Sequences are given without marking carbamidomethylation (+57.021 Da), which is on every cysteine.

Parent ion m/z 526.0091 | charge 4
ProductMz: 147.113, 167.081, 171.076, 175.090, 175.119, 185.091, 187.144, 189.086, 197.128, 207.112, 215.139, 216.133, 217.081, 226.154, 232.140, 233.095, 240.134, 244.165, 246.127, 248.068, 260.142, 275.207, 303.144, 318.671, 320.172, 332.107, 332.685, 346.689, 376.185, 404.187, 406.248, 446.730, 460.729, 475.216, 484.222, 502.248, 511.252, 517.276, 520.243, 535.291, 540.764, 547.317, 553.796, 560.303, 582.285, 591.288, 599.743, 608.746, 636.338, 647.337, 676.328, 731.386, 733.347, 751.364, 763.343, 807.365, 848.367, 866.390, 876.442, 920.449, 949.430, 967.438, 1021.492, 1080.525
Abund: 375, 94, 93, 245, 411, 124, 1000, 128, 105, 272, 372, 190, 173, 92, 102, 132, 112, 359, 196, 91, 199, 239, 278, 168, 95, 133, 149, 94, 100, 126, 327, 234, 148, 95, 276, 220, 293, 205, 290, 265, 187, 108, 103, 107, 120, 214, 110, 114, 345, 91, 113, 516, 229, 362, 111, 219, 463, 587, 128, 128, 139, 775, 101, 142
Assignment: SKKDTSCLTLTDDTEMKK (very strong, 99%)
Mods: only the fixed ones; Elemental formula: C85H149N23O34S2; Calculated mass: 2100.0079 Da; Precursor error: -0.3 ppm; Bond coverage: 14 of 17; Species: Mus musculus; Observed mass: 2100.007 Da; Residues whose order the peaks leave open: S1-K2, K3-T5
Peak identities: {"y1": 147.113, "y2": 275.207, "y3": 406.248, "y4": 535.291, "y5": 636.338, "y5^2": 318.671, "y6": 751.364, "y6^2": 376.185, "y7": 866.390, "y8": 967.438, "y8^2": 484.222, "y9": 1080.525, "y9^2": 540.764, "y10^2": 591.288, "b2": 216.133, "b5": 560.303, "b6": 647.337, "b7": 807.365, "b7^2": 404.187, "b8": 920.449, "b8^2": 460.729, "b9": 1021.492, "b9^2": 511.252, "b13^2": 733.347, "y4-H2O": 517.276, "y8-H2O": 949.430, "y8-H2O^2": 475.216, "y10-H2O^2": 582.285, "b9-H2O^2": 502.248, "internal TS-H2O": 171.076, "internal LT-CO": 187.144, "internal TS": 189.086, "internal LT-H2O": 197.128, "internal LT": 215.139, "internal DT": 217.081, "internal SC": 248.068, "internal MK": 260.142, "internal TDD": 332.107}

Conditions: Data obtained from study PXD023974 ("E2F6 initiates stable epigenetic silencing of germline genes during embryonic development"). Organism: Mus musculus. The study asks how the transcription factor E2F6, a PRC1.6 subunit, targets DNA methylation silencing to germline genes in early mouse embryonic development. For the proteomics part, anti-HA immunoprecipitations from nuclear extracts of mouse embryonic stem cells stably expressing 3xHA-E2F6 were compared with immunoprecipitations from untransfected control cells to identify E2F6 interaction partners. Experimental condition: strain: E14TG2a embryonic stem cells; material: nuclear extract; genotype: 3xHA-E2F6 expressing; treatment: anti-HA immunoprecipitation. For these measurements the instrument was Q Exactive Plus.